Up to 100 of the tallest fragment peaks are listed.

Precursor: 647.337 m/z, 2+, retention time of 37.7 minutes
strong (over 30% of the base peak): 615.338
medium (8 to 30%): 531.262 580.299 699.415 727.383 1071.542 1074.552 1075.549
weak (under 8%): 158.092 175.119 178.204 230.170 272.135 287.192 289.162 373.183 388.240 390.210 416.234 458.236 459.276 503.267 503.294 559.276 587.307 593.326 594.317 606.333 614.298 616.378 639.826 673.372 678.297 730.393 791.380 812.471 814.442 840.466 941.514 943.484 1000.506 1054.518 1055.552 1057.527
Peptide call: (+229.16)-GEDM(+15.99)LITGGR (99%)
Mods: a TMT 6/10/11-plex tag on the N-terminus and oxidation on M4; Monoisotopic mass: 1292.6597 Da; Cleavages seen: 8 of 9; From protein: Aldehyde oxidase 1 (Aox1, O54754); Location: 834-843; Protein's organism: Mus musculus; Neutral mass: 1292.659 Da
Peaks accounted for:
m/z 615.338: prec-CH4SO²⁺
m/z 531.262: b3
m/z 699.415: y7-CH4SO
m/z 727.383: b5-CH4SO
m/z 840.466: b6-CH4SO
m/z 614.298: b4-CH4SO
m/z 503.267: a3
m/z 373.183: y4-NH3
m/z 230.170: tag ion
m/z 814.442: y8-CH4SO
m/z 175.119: y1
m/z 678.297: b4
m/z 289.162: y3
m/z 791.380: b5
m/z 416.234: b2
m/z 158.092: y1-NH3
m/z 616.378: y6
m/z 388.240: a2
m/z 272.135: y3-NH3
m/z 390.210: y4
m/z 941.514: b7-CH4SO
m/z 1055.552: b9-CH4SO
m/z 287.192: b1
m/z 503.294: y5
m/z 943.484: y9-CH4SO

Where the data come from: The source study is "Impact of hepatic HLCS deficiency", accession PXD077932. The sample analysed here came from Mus musculus. Experimental condition: run type: fraction series; material: liver; genotype: Hlcs floxed; time: 24 h fasted; tmt mix: eGFP-injected control and iCre-injected Hlcs liver knockout; fraction: 8. Proteolysis: trypsin. MS/MS on Orbitrap Fusion Lumos, fragmentation by HCD.